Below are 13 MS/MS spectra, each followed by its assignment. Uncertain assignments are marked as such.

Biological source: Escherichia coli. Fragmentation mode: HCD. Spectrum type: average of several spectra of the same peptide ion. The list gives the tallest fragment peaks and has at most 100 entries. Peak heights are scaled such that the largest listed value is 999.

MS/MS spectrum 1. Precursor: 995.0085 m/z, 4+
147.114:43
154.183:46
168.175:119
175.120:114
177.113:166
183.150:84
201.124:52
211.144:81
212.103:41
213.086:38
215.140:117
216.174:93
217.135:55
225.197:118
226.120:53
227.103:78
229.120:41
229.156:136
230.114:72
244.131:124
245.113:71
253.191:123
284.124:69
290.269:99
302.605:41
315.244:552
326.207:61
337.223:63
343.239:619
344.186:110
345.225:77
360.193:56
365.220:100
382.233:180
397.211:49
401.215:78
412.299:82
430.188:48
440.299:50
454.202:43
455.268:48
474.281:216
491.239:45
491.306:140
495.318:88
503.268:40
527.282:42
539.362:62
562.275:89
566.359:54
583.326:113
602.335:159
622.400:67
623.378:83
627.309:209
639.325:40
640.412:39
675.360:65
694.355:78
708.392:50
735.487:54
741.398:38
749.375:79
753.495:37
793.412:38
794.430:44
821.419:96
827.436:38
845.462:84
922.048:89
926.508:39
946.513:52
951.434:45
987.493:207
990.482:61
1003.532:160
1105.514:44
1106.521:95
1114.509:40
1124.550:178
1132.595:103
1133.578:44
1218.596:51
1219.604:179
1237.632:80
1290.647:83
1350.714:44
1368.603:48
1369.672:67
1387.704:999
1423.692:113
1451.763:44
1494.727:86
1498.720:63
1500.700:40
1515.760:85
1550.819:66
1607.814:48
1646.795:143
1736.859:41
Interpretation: VALN(+0.98)N(+0.98)GTLQHPVKGVHTGSRVFM(+15.99)QPASEGTGIIAGGAMR
Chance of being right: 0.90
Other possibilities: -
Calculated monoisotopic mass: 3976.0047 Da; Order taken from the database: V1-M23, G31-I32, G35-M38
Matched peaks: y15 at 1387.70, y13 at 1219.60, y11 at 1003.53, y1 at 175.12, y12 at 1132.60, b23 3+ at 821.42, y6 at 562.28, y16 at 1515.76, y9 at 845.46, y14 at 1290.65, y16-H2O 2+ at 749.38, y15 2+ at 694.36, y15-H2O at 1369.67, y7 at 675.36, y16-NH3 at 1498.72, y10 at 946.51, y5 at 491.24

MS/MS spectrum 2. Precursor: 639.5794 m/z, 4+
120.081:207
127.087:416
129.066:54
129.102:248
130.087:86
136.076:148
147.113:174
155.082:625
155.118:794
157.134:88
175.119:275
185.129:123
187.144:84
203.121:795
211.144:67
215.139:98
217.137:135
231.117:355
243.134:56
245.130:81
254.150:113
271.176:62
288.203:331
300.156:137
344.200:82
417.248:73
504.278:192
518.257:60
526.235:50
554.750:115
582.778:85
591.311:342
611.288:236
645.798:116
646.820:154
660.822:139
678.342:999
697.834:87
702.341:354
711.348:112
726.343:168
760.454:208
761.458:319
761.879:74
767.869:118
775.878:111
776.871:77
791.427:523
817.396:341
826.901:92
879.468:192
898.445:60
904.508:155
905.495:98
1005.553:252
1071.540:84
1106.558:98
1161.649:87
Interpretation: VMLAEAMRPEHEGVTILSSSELR
Chance of being right: 0.99
Other possibilities: -
Calculated monoisotopic mass: 2554.2883 Da; Order taken from the database: V1-M2, A4-E12
Matched peaks: y6 at 678.34, a2 at 203.12, y7 at 791.43, b2 at 231.12, y5 at 591.31, b15-H2O 2+ at 817.40, y2 at 288.20, y1 at 175.12, y9 at 1005.55, y4 at 504.28, b13 2+ at 726.34, y8 at 904.51, internal-ML-CO at 217.14, internal-LA at 185.13, b14 2+ at 775.88, internal-TI at 215.14, y20 2+ at 1106.56, internal-LA-CO at 157.13, y11 at 1161.65, b12 2+ at 697.83, internal-TI-CO at 187.14, b3 at 344.20, internal-ML at 245.13, y3 at 417.25, y2-NH3 at 271.18, internal-EL at 243.13

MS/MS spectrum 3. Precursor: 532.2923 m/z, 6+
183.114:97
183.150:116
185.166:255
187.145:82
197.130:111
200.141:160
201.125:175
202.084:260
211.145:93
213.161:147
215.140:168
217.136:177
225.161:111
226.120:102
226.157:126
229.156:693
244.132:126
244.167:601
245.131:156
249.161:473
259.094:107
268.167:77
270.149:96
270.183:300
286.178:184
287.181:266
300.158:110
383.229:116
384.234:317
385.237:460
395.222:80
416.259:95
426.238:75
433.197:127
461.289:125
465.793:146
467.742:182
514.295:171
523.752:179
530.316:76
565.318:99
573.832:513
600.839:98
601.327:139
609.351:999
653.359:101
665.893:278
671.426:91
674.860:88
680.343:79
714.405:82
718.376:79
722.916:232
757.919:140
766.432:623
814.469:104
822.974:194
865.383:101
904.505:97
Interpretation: VAVIGGGNTAVEEALYLSNIASEVHLIHRR
Chance of being right: 0.90
Other possibilities: -
Calculated monoisotopic mass: 3187.7102 Da; Order taken from the database: V1-V3, I4-L15, H25-R30
Matched peaks: y10 2+ at 609.35, y13 2+ at 766.43, y9 2+ at 573.83, b3 at 270.18, y11 2+ at 665.89, y12 2+ at 722.92, y14 2+ at 822.97, y7 2+ at 465.79, y13-NH3 2+ at 757.92, internal-AVE at 300.16, y9-NH3 2+ at 565.32, y10-NH3 2+ at 600.84, y15 2+ at 904.51, y6 2+ at 416.26, y12-NH3 2+ at 714.41, y8 2+ at 530.32

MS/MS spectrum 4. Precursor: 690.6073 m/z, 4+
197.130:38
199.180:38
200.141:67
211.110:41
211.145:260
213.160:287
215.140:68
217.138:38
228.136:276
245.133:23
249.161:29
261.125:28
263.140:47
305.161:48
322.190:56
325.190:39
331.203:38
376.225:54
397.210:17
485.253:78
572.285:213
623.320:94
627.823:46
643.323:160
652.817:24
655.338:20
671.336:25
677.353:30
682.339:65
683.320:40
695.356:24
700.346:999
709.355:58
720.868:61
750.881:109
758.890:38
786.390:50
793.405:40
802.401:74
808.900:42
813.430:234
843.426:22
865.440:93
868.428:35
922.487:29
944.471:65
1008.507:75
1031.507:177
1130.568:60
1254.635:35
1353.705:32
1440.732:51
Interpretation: VLYPINSKDKNDEIVSMLGASYFR
Chance of being right: 0.99
Other possibilities: -
Calculated monoisotopic mass: 2758.4000 Da; Order taken from the database: V1-L2, P4-D9, K10-E13, F23-R24
Matched peaks: y6 at 700.35, b2 at 213.16, internal-IN at 228.14, internal-PI at 211.15, y7 at 813.43, y4 at 572.29, y9 at 1031.51, y5 at 643.32, y15 2+ at 865.44, y3 at 485.25, internal-IN-CO at 200.14, y8 at 944.47, y6-H2O at 682.34, y10 at 1130.57, y2 at 322.19, b3 at 376.23, y2-NH3 at 305.16, y6-NH3 at 683.32, internal-PIN at 325.19, b13 2+ at 758.89, internal-ML-CO at 217.14, internal-YP at 261.13, internal-ML at 245.13, internal-PINSKD at 655.34

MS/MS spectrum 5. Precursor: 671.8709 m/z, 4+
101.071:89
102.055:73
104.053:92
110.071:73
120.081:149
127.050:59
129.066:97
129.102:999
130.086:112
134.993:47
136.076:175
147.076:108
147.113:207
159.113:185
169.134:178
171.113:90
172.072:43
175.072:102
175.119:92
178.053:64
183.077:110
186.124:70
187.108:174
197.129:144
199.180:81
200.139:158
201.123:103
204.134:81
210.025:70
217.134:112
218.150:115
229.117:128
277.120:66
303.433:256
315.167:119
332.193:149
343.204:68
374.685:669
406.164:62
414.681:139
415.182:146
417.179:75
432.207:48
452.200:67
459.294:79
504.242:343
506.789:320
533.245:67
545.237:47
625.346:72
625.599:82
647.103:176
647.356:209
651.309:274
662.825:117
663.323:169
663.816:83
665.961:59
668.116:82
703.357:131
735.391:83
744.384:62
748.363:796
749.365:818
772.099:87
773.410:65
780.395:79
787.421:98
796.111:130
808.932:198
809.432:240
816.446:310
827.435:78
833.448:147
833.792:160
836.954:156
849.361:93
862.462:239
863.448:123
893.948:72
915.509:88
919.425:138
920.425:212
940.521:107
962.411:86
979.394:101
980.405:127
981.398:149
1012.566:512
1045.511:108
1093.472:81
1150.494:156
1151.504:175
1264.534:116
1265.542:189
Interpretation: VSNANKVNLKFEEAKPVLEDQLAK
Chance of being right: 0.99
Other possibilities: -
Calculated monoisotopic mass: 2683.4545 Da; Order taken from the database: N3-N8, E12-K15, E19-D20, Q21-L22
Matched peaks: y1-H2O at 129.10, y9 at 1012.57, y9 2+ at 506.79, y7 at 816.45, b8-H2O at 809.43, y23 3+ at 862.46, y23 4+ M+1 at 647.36, y1 at 147.11, y14 2+ at 808.93, a2 at 159.11, y23 4+ at 647.10, b2 at 187.11, y22 3+ M+1 at 833.79, y2-H2O at 200.14, b15 2+ at 836.95, imm(F) at 120.08, y22 3+ at 833.45, y6 at 703.36, y2 at 218.15, y1-NH3 at 130.09, b9 at 940.52, y2-NH3 at 201.12, imm(Q) at 101.07, y8 at 915.51, y13 2+ at 735.39, y22 4+ M+1 at 625.60, y4 at 459.29, b8 at 827.44, imm(E) at 102.06, y22 4+ at 625.35, internal-FEE at 406.16

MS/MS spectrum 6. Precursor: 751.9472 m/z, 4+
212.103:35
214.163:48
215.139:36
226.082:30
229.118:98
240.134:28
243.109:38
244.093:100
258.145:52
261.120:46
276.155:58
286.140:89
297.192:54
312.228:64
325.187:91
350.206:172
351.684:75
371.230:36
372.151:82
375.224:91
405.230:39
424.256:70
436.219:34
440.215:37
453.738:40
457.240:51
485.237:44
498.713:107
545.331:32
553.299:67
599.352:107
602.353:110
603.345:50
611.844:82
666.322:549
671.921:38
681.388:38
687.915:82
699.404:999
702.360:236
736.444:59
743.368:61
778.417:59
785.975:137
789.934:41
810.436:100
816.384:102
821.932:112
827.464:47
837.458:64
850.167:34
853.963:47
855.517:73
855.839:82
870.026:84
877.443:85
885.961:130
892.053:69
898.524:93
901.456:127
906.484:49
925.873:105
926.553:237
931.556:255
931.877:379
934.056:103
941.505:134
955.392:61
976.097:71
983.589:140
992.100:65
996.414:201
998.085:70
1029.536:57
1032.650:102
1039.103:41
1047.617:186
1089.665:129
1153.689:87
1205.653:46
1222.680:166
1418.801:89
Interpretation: VIVEGINLVKKHQKPVPALNQPGGIVEK
Chance of being right: 0.99
Other possibilities: -
Calculated monoisotopic mass: 3003.7597 Da; Order taken from the database: V1-V3, E4-K14, P15-V16, P17-A18, G24-I25, E27-K28
Matched peaks: y7 at 699.40, y7 2+ at 350.21, y12 at 1222.68, y9 at 941.51, b20 2+ at 1089.67, y6 at 602.35, y8-NH3 at 810.44, internal-VE at 229.12, y25 3+ at 898.52, y3 at 375.22, internal-PGGI at 325.19, internal-VEG at 286.14, y14 at 1418.80, b21 2+ at 1153.69, y12 2+ at 611.84, b18 2+ at 976.10, internal-PGGIV at 424.26, b16 2+ at 892.05, internal-PGGIVE at 553.30, b3 at 312.23, y2 at 276.16, y2-H2O at 258.15, y8 at 827.46, y12-NH3 at 1205.65, y8-H2O 2+ at 405.23, internal-NQ at 243.11, y7-H2O at 681.39, internal-PGG at 212.10, y5 at 545.33

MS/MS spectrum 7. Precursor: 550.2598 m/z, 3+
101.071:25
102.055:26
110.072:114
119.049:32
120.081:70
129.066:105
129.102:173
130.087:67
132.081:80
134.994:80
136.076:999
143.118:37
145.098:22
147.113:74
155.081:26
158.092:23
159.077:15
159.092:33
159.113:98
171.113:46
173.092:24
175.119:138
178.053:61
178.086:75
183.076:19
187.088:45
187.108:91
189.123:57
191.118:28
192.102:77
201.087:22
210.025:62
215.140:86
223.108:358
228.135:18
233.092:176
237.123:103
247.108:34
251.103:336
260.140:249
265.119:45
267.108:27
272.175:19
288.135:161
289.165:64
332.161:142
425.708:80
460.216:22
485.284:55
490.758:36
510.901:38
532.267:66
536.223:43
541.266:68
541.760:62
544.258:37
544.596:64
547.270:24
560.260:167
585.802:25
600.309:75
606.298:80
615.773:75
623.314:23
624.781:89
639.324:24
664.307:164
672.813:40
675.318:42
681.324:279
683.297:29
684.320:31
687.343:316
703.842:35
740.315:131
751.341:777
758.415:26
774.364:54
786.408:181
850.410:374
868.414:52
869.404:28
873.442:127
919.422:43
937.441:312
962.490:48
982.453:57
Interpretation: TWLEHNKGFC(+57.02)NSR
Chance of being right: 0.99
Other possibilities: -
Calculated monoisotopic mass: 1647.7576 Da; Order taken from the database: C10-S12
Matched peaks: y11 2+ at 681.32, a2 at 260.14, y9 2+ at 560.26, b2 at 288.14, y1 at 175.12, y6 at 740.32, imm(H) at 110.07, y10 2+ at 624.78, y7-H2O 2+ at 425.71, y10-H2O 2+ at 615.77, imm(F) at 120.08, precursor-H2O 3+ M+1 at 544.60, y8 at 982.45, y12 2+ at 774.36, y7 at 868.41, y4 at 536.22, y11-NH3 2+ at 672.81, precursor-H2O 3+ at 544.26, imm(W) at 159.09, y5 at 683.30, y7 M+1 at 869.40, imm(E) at 102.06, y1-NH3 at 158.09

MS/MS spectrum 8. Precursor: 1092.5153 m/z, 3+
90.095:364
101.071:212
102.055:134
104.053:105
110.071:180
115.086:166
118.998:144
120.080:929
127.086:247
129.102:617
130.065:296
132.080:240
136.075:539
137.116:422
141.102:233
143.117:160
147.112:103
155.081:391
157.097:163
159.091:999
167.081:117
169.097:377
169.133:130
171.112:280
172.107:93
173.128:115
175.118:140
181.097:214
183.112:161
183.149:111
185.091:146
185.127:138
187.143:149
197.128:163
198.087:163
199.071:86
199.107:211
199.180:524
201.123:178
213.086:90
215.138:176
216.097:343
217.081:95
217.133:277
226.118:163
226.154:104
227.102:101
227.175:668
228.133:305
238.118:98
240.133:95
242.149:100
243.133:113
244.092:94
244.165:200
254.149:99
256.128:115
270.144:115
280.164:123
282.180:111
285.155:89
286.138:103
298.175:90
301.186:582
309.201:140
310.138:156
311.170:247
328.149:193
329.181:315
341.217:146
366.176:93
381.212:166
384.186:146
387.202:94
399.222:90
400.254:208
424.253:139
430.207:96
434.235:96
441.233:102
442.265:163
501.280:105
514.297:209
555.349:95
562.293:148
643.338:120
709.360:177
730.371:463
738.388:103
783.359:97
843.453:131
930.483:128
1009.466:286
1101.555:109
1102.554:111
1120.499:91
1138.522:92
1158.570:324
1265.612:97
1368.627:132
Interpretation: VGAGPFPTELFDETGEFLCKQGNEFGATTGR
Chance of being right: 0.90
Other possibilities: -
Calculated monoisotopic mass: 3274.5241 Da; Order taken from the database: V1-G2, P5-L18, K20-Q21, G22-E24, G26-A27, T28-G30
Matched peaks: imm(F) at 120.08, a2 at 129.10, b3 at 228.13, y10 at 1009.47, imm(Q) at 101.07, y7 at 709.36, b2 at 157.10, y6 at 562.29, y1 at 175.12, imm(E) at 102.06, y13 at 1368.63, y12 at 1265.61, y4 at 434.24, y11-NH3 at 1120.50, b4 at 285.16

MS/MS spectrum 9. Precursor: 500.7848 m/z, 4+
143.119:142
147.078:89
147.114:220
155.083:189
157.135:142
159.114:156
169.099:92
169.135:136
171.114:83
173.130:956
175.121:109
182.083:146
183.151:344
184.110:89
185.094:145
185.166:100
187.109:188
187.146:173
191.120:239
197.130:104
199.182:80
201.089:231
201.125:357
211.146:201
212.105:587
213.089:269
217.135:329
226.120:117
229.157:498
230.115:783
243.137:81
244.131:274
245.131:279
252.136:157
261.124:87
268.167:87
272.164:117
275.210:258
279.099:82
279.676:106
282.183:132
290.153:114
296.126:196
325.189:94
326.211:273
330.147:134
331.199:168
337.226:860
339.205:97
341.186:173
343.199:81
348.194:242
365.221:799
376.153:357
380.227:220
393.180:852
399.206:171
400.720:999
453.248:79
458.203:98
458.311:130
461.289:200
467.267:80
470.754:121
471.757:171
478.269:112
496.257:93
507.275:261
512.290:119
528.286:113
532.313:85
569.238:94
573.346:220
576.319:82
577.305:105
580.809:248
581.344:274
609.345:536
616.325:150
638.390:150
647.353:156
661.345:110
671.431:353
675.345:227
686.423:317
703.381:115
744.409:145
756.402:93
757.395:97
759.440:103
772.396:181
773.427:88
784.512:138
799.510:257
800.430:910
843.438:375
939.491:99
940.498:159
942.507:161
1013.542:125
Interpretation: VSLAALTLAFAVSSHAADKK
Chance of being right: 0.90
Other possibilities: -
Calculated monoisotopic mass: 1999.1102 Da; Order taken from the database: V1-S2, L3-L8, S14-H15, A16-D18
Matched peaks: y8 at 843.44, y10 2+ at 507.28, y2 at 275.21, y11 2+ at 580.81, y1 at 147.11, b2 at 187.11, y9 2+ at 471.76, y9 at 942.51, a2 at 159.11, y12 2+ at 616.33, b7-H2O at 638.39, b3-H2O at 282.18, y10 at 1013.54, y7 at 756.40, b2-H2O at 169.10, y5 at 532.31

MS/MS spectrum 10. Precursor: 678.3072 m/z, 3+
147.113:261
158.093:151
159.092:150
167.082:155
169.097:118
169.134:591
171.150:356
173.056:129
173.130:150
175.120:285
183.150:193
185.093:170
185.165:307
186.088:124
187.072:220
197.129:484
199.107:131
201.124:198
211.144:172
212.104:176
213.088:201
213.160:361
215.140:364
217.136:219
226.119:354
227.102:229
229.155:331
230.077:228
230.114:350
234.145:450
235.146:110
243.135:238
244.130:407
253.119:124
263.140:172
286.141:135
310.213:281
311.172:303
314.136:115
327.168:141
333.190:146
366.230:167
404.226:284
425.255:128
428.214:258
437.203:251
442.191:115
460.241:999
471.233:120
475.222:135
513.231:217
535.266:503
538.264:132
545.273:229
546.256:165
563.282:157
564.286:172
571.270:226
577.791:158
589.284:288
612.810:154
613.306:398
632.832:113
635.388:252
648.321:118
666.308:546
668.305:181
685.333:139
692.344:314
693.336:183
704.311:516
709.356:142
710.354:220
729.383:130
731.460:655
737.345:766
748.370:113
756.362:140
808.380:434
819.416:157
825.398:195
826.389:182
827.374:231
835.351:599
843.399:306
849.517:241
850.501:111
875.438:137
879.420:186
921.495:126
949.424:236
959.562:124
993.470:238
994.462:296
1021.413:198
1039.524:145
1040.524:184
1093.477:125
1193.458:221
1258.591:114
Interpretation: VGTDHFSDYAINFMNSSK
Chance of being right: 0.60
Other possibilities: none of these, 0.40
Matched peaks: y2 at 234.15, y9-NH3 at 994.46, y1 at 147.11, y9-H2O at 993.47, y7 at 827.37, b10 at 1093.48, y2 M+1 at 235.15

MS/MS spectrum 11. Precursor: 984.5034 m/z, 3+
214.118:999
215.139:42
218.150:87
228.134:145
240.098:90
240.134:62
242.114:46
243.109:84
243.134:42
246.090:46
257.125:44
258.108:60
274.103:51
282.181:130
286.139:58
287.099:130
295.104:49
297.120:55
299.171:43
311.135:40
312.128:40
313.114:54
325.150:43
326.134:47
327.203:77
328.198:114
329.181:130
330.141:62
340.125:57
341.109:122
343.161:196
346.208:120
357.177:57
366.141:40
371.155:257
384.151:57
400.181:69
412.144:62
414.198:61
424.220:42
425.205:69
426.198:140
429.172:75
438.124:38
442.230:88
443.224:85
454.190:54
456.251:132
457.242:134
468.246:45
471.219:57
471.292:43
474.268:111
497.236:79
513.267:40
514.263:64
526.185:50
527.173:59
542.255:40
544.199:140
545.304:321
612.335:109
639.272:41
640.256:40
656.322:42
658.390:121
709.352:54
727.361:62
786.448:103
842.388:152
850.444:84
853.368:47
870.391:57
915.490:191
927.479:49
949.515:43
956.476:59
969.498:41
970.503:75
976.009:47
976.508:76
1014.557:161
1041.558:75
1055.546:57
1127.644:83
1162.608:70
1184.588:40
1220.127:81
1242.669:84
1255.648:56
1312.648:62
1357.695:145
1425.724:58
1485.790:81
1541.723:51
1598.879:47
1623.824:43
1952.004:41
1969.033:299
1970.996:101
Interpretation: VNIDAN(+0.98)GNAIPSGELKDDIVEQIAQQAK
Chance of being right: 0.98
Other possibilities: -
Calculated monoisotopic mass: 2950.4884 Da; Order taken from the database: V1-N2, G7-A9, P11-E14, A27-K28
Matched peaks: b2 at 214.12, y5 at 545.30, y18 at 1969.03, internal-PSGE at 371.16, internal-NID at 343.16, y8 at 915.49, y9 at 1014.56, internal-NI at 228.13, y12 at 1357.70, y4-NH3 at 457.24, y4-H2O at 456.25, internal-AIP at 282.18, internal-N(+0.98)GN at 287.10, y3-NH3 at 329.18, y6 at 658.39, y3 at 346.21, y3-H2O at 328.20, y4 at 474.27, internal-PSGELK at 612.34, y7 at 786.45, internal-EQ-H2O at 240.10, b4 at 442.23, y2 at 218.15, internal-GNA at 243.11, y11 at 1242.67, y10 at 1127.64, y13 at 1485.79, y23 2+ at 1220.13, b3 at 327.20, y18-NH3 2+ at 976.51, y19 2+ at 1041.56, y22 2+ at 1162.61, b4-NH3 at 425.21, internal-NIDA at 414.20, internal-EQ at 258.11, b9 at 870.39, internal-VEQ at 357.18, y24 2+ at 1255.65, internal-SGE at 274.10, y17-H2O 2+ at 927.48, y14 at 1598.88, b9-NH3 at 853.37, y18-H2O 2+ at 976.01, internal-PSG at 242.11, internal-QQ at 257.13, internal-NAI at 299.17, internal-EL at 243.13, internal-EL-CO at 215.14, b4-H2O at 424.22, y18-NH3 at 1952.00, b5 at 513.27

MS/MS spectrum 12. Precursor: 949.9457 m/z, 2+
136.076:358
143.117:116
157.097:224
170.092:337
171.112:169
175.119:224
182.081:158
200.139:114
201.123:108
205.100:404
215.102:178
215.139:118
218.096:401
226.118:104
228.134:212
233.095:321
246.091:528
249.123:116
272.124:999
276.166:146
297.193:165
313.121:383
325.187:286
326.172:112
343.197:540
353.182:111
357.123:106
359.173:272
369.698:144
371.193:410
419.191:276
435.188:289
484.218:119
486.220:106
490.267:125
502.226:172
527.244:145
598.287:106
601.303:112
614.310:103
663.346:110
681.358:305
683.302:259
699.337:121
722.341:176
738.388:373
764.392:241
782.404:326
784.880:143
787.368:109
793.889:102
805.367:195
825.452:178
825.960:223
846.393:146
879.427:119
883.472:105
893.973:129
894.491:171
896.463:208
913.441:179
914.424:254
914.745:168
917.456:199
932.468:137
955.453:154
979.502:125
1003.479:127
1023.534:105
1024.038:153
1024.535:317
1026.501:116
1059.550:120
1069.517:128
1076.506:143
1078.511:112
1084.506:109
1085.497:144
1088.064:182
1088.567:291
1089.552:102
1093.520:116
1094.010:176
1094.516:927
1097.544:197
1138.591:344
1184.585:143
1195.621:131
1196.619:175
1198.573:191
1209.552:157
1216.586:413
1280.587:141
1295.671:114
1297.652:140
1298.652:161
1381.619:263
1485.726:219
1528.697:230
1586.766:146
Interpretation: VDGVFTADPAKDPTATMY
Chance of being right: 0.99
Other possibilities: -
Calculated monoisotopic mass: 1897.8768 Da; Order taken from the database: V1-D2, P9-D12, P13-A15
Matched peaks: b3 at 272.12, y10 at 1094.52, a4 at 343.20, b12 at 1216.59, b4 at 371.19, y2 at 313.12, imm(Y) at 136.08, internal-FTAD at 435.19, internal-DGVF at 419.19, y13 at 1381.62, y6 at 683.30, y14 at 1528.70, b15 at 1485.73, b8 at 805.37, b12-H2O at 1198.57, b2 at 215.10, internal-PTATM at 502.23, internal-PAK at 297.19, y1 at 182.08, y11 at 1209.55, b10-H2O at 955.45, b16 at 1586.77, y10-H2O at 1076.51, b16-H2O 2+ at 784.88, y12 at 1280.59, b14-NH3 2+ at 699.34, b6-H2O at 601.30, b4-H2O at 353.18, b8-H2O at 787.37, b16 2+ at 793.89

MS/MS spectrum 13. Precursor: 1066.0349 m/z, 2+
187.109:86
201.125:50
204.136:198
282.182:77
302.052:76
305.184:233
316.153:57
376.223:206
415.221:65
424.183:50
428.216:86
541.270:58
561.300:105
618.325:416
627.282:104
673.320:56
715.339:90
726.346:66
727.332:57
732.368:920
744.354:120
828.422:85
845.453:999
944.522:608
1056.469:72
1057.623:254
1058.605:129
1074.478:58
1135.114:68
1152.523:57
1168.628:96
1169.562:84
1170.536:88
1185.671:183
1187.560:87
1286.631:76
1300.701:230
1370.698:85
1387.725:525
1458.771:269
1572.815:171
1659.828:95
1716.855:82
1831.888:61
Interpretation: VSLDGSNASDQLVINGGQATGK
Chance of being right: 0.99
Other possibilities: -
Calculated monoisotopic mass: 2130.0553 Da; Order taken from the database: V1-S2, G17-Q18, G21-K22
Matched peaks: y9 at 845.45, y8 at 732.37, y10 at 944.52, y14 at 1387.73, y7 at 618.33, y15 at 1458.77, y3 at 305.18, y13 at 1300.70, y4 at 376.22, y2 at 204.14, y12 at 1185.67, y16 at 1572.82, b8 at 744.35, y6 at 561.30, y17 at 1659.83, y8-NH3 at 715.34, b12-NH3 at 1170.54, b12 at 1187.56, b2 at 187.11, y9-NH3 at 828.42, y14-NH3 at 1370.70, y18 at 1716.86, b3-H2O at 282.18, b13 at 1286.63, b11-H2O at 1056.47, b8-H2O at 726.35, b4 at 415.22, y19 at 1831.89, b6-H2O at 541.27, b11 at 1074.48, internal-SLD at 316.15, b8-NH3 at 727.33, b7 at 673.32, internal-SL at 201.13